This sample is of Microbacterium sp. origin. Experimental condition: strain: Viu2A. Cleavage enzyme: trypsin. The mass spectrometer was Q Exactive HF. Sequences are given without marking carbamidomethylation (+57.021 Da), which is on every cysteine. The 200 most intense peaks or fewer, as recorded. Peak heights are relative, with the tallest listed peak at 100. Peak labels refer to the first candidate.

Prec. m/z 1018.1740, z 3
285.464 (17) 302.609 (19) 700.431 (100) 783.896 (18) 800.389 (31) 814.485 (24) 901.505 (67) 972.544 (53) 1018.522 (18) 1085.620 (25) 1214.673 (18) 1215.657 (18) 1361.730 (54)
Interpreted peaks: y6 (700.431), y7 +N (814.485), y8 +S (901.505), y9 +A (972.544), y10 +L (1085.620), y11 +E (1214.673), y12 +F (1361.730), b7 (800.389)
Candidate: RLEENASPENFM(ox)SAVFELASNPTLLTR
Chance of being right: 90%
Mods: oxidation on M12 | Molecular formula: C132H210N36O45S | Precursor error: +1.0 ppm | Bond coverage: 8 of 26 | Stretches of unproven order: R1-S7, P8-V15, P22-R27